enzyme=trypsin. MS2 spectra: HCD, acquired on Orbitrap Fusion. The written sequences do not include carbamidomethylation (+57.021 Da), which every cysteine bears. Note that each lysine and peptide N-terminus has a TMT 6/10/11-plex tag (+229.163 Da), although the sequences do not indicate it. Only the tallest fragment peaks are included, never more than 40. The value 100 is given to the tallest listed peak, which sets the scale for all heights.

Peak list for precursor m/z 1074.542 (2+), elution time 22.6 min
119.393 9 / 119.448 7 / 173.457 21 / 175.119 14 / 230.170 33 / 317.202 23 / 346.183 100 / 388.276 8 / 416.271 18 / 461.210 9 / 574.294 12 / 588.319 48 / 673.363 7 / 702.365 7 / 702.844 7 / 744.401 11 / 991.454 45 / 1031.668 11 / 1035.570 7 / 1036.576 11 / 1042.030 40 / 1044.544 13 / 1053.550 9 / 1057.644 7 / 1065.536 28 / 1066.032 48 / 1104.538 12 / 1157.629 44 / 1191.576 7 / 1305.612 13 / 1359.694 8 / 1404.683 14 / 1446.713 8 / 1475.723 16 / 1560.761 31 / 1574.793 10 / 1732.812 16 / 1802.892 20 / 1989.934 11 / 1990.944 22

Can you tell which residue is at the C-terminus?
R, that is, arginine.

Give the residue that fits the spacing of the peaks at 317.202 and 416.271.
Gap 99.069: valine (V), residue mass 99.068.

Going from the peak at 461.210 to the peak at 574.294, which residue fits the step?
Gap 113.084: leucine or isoleucine (L/I), residue mass 113.084.

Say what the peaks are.
y1 175.119
y3 346.183
y4 461.210
y5 574.294
y6 673.363
y7 744.401
y10 1044.544
y11 1157.629
y13 1359.694
y14 1446.713
y15 1560.761
y17 1732.812
b1 317.202
b2 416.271
b4 588.319
b5 702.365
b8 991.454
b9 1104.538
b10 1191.576
b11 1305.612
b12 1404.683
b13 1475.723
b14 1574.793
b16 1802.892
a2 388.276
parent-H2O++ 1065.536
parent-NH3++ 1066.032
tag ion 230.170

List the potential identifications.
SVGDNSSDLSNVAVIDGNR
Assignment confidence: 99%

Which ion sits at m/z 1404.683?
m/z 1404.683 is labelled b12, which refers to the first 12 residues (SVGDNSSDLSNV), charge 1+.

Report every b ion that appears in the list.
b1, b2, b4, b5, b8, b9, b10, b11, b12, b13, b14 and b16.

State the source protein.
Elongator complex protein 1 (ELP1, O95163), residues 380 to 398.

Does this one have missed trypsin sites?
Zero.